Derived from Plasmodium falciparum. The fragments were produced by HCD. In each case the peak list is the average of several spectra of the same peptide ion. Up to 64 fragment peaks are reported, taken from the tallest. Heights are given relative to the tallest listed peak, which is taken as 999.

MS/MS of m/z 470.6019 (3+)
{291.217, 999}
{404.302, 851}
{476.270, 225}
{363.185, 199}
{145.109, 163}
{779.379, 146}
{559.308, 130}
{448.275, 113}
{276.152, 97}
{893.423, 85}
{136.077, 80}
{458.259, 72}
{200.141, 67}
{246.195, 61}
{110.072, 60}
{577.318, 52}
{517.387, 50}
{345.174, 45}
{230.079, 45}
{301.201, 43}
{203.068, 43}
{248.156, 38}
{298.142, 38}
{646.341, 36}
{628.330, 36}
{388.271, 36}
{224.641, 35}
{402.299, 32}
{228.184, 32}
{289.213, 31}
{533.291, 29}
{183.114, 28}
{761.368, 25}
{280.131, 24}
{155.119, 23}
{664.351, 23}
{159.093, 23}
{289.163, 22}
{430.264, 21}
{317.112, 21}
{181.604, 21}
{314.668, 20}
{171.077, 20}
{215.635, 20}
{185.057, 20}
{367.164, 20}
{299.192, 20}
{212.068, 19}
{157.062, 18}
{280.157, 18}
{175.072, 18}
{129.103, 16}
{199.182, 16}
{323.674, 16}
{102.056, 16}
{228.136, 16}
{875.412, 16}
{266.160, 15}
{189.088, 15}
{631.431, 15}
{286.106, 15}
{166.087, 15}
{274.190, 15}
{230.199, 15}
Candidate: [iTRAQ4plex]-MSITSDNILK[iTRAQ4plex]
Confidence: very high, 99%
Mods: an iTRAQ 4-plex tag on the N-terminus and an iTRAQ 4-plex tag on K10 | Molecular formula: C55[13C]6H108N14[15N]2O19S | Residues whose order the peaks leave open: none
Assigned peaks:
145.109 → whole tag
171.077 → int. TS-H2O
175.072 → int. SD-CO
185.057 → int. SD-H2O
189.088 → int. TS
200.141 → int. NI-CO
203.068 → int. SD
228.136 → int. NI
230.079 → int. DN
248.156 → a1
274.190 → y1-NH3
276.152 → b1
291.217 → y1
317.112 → int. SDN
345.174 → b2-H2O
363.185 → b2
404.302 → y2
448.275 → a3
458.259 → b3-H2O
476.270 → b3
517.387 → y3
559.308 → b4-H2O
577.318 → b4
631.431 → y4
646.341 → b5-H2O
664.351 → b5
761.368 → b6-H2O
779.379 → b6
875.412 → b7-H2O
893.423 → b7